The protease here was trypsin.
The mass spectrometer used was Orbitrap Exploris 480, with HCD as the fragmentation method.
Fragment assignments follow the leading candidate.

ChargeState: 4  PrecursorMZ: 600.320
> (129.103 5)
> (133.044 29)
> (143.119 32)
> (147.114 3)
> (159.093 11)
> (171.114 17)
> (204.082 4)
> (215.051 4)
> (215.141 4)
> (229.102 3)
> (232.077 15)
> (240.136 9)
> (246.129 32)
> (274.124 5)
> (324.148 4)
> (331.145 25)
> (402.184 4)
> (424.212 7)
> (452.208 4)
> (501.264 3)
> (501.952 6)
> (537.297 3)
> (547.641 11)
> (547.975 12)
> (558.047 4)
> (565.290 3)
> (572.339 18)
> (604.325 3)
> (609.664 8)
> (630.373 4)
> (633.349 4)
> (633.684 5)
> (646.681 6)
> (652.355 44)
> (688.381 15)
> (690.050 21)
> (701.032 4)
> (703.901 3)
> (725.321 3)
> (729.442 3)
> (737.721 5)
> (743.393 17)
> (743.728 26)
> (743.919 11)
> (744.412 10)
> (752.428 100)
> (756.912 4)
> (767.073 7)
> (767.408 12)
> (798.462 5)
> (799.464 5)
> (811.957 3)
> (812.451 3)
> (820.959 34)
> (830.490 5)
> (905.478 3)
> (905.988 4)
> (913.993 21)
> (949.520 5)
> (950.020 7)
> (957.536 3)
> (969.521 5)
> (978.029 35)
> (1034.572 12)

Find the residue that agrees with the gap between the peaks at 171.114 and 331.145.
Delta = 160.031; match: cysteine (C) with carbamidomethylation (residue mass 160.031).

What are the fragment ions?
147.114 is y1 +K; 630.373 is y6; 729.442 is y7 +V; 830.490 is y8 +T; 703.901 is y13^2; 752.428 is y14^2 +P; 501.952 is y14^3; 820.959 is y15^2 +H; 547.641 is y15^3; 913.993 is y16^2 +W; 609.664 is y16^3; 949.520 is y17^2 +A; 633.349 is y17^3; 978.029 is y18^2 +G; 652.355 is y18^3; 1034.572 is y19^2 +I; 690.050 is y19^3; 743.393 is y20^3 +C(cam); 767.073 is y21^3 +A; 171.114 is b2 +VA; 331.145 is b3 +C(cam); 129.103 is y1-H2O; 743.919 is y14-NH3^2; 811.957 is y15-H2O^2; 812.451 is y15-NH3^2; 905.478 is y16-NH3^2; 969.521 is y18-NH3^2; 143.119 is a2; 204.082 is int(AC(cam)-CO); 232.077 is int(AC(cam)); 246.129 is int(C(cam)I-CO); 274.124 is int(C(cam)I); 324.148 is int(WH); 402.184 is int(AC(cam)IG); 452.208 is int(GAWH); 133.044 is C(cam) immonium; 159.093 is W immonium; 547.975 is y15^3 isotope; 633.684 is y17^3 isotope; 743.728 is y20^3 isotope; 767.408 is y21^3 isotope; 950.020 is y17^2 isotope

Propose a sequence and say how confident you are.
VAC(cam)IGAWHPSRVSFTVARAGQK - secure, 99%

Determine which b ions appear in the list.
b2 and b3.